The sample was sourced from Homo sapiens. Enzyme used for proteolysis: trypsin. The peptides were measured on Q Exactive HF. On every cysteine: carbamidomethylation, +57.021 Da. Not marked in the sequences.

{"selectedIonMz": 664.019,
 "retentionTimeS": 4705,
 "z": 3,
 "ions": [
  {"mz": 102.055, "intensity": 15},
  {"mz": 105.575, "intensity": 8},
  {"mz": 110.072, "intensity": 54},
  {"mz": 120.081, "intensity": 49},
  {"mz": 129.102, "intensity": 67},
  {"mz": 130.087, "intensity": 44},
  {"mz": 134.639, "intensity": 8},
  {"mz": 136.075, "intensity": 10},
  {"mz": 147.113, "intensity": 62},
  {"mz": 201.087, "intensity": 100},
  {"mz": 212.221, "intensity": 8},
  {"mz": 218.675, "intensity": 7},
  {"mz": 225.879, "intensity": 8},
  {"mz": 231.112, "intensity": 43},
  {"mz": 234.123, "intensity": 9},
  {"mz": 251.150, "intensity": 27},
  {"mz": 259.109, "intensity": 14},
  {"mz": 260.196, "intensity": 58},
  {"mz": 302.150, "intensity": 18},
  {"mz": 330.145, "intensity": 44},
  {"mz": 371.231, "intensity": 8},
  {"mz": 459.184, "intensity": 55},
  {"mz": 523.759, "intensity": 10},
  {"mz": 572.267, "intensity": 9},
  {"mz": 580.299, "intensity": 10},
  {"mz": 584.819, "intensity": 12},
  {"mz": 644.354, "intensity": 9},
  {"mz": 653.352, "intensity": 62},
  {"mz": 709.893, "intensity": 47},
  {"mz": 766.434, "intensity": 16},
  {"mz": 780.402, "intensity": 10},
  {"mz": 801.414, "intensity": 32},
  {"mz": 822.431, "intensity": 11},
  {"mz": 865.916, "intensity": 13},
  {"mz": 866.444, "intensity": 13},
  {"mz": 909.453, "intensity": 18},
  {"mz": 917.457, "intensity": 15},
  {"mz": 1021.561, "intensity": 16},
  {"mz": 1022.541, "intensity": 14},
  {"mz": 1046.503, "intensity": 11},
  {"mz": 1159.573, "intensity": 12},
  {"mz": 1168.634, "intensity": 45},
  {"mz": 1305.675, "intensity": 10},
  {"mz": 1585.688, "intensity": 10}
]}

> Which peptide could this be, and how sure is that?
[Gln->pyro-Glu]-QFAEILHFTLRFDELK [99%]

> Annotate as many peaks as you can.
201.087 internal-AE | 129.102 y1-H2O | 147.113 y1 | 653.352 y10^2 | 260.196 y2 | 459.184 b4 | 110.072 Imm-H | 120.081 Imm-F | 709.893 y11^2 | 1168.634 y9 | 130.087 y1-NH3 | 330.145 b3 | 231.112 a2 | 801.414 b13^2 | 251.150 internal-LH | 302.150 a3 | 1021.561 y8 | 766.434 y12^2 | 102.055 Imm-E | 259.109 b2 | 865.916 b14^2 | 584.819 y9^2 | 822.431 y13-NH3^2 | 1305.675 y10 | 644.354 y10-H2O^2 | 572.267 b5 | 371.231 y3-H2O